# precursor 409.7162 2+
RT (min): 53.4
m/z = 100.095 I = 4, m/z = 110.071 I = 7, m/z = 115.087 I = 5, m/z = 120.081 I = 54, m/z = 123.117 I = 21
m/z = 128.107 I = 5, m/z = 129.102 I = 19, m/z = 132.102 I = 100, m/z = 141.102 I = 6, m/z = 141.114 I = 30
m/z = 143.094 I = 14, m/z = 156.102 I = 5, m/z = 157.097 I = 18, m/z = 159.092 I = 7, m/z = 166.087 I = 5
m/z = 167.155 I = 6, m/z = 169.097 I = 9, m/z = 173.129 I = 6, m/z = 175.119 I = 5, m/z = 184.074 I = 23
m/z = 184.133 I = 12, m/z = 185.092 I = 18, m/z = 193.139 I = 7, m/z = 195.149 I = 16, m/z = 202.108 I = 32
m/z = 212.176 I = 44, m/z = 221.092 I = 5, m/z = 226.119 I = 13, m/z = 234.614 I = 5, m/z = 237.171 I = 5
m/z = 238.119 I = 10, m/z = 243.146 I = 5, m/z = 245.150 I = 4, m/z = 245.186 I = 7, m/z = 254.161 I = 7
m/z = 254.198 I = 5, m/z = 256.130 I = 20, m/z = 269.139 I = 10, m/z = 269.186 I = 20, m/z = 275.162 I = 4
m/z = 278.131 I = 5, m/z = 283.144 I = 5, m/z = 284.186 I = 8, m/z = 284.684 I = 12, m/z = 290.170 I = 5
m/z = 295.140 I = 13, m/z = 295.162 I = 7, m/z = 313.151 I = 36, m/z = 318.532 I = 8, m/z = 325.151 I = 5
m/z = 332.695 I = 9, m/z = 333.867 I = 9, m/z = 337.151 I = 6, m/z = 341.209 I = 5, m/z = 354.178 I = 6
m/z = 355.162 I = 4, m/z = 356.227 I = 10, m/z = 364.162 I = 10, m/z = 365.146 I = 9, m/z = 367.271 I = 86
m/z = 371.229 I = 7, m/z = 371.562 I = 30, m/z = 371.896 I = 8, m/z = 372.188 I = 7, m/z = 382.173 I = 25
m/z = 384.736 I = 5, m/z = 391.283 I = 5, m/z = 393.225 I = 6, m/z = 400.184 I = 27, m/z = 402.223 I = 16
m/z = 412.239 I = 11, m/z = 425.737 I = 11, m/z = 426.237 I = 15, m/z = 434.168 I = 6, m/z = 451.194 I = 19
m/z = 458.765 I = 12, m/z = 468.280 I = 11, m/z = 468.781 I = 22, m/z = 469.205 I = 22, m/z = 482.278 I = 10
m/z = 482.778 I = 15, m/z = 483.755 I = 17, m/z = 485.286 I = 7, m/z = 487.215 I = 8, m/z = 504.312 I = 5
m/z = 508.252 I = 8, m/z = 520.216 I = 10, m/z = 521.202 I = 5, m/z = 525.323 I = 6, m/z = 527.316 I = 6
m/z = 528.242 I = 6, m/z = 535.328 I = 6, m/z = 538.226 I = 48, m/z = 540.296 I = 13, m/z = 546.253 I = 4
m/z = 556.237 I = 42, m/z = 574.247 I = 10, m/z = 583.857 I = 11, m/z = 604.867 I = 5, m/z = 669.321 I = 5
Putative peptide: SPAGSSSIL [confident]
Mods: none
Formula: C34H59N9O14
Monoisotopic mass: 817.4181 Da
Share of listed intensity explained: 28%
Bonds covered: 7 of 8
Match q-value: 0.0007
Neutral mass: 817.418 Da
Residues the ladder does not order: S1-P2
What each peak is: 132.10 = y1 | 245.19 = y2 | 185.09 = b2 | 256.13 = b3 | 313.15 = b4 | 400.18 = b5 | 487.22 = b6 | 574.25 = b7 | 238.12 = b3-H2O | 295.14 = b4-H2O | 382.17 = b5-H2O | 469.21 = b6-H2O | 556.24 = b7-H2O | 669.32 = b8-H2O | 157.10 = a2 | 372.19 = a5 | 546.25 = a7 | 226.12 = internal PAG

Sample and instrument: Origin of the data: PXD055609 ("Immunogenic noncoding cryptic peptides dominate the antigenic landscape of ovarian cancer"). Sampled organism(s): Homo sapiens. The study asks whether HLA class I presents immunogenic cryptic peptides from noncoding genomic regions in ovarian cancer. HLA-I immunopeptidomics combined with RNA sequencing was applied to five metastatic ovarian tumors, and prioritized cryptic peptides were tested for stimulation of autologous CD8+ T cells. Experimental condition: clinical group: metastatic ovarian cancer; extract: HLA class I immunopeptidome. The experiment did not involve protease digestion of the sample. Fragmentation: HCD; instrument: Orbitrap Eclipse.